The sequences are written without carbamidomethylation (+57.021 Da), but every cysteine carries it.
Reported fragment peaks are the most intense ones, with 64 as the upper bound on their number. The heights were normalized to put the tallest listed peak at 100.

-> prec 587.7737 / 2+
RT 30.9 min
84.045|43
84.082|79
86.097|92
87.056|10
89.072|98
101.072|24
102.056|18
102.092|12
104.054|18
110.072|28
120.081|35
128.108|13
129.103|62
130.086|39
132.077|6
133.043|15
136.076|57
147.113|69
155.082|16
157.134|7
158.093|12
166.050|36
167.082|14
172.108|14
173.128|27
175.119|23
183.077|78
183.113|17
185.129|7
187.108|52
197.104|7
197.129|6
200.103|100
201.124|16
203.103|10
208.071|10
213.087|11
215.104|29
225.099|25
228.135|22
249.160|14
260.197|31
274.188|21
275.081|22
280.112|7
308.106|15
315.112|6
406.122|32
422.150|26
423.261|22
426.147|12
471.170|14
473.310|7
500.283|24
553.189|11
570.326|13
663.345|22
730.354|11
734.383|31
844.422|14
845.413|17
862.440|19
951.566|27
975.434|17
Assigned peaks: y1 at 147.113 | y2 at 260.197 | y3 at 423.261 | y4 at 570.326 | y5 at 730.354 | y7 at 975.434 | b2 at 200.103 | y1-H2O at 129.103 | y1-NH3 at 130.086 | b2-NH3 at 183.077 | a2 at 172.108 | int MNC at 406.122 | int NCF at 422.150 | int CFY at 471.170 | int MNCF at 553.189 | imm(Q-NH3) at 84.045 | imm(K-NH3) at 84.082 | imm(L/I) at 86.097 | imm(N) at 87.056 | imm(Q) at 101.072 | imm(M) at 104.054 | imm(F) at 120.081 | imm(C(cam)) at 133.043 | imm(Y) at 136.076
Candidate: AQMNCFYLK
Assignment confidence: 99%
Precursor mass error: +1.5 ppm | Bonds covered: 6 of 8 | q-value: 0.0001 | Species: Homo sapiens | Neutral mass: 1173.533 Da
Likely also present: DVVQAYPEVR/2 at m/z 588.31, with y1 at 175.119 | b2 at 215.104 | y2 at 274.188 | y4 at 500.283 | y5 at 663.345 | y6 at 734.383 | y7 at 862.440

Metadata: Sample from Homo sapiens. The sample: material: in vitro kinase reaction (recombinant GST-HIF1a); treatment: kinase: PLK1 K82R (kinase-dead control). The protein sample was treated with trypsin for digestion. Data were collected with HCD fragmentation on Q Exactive.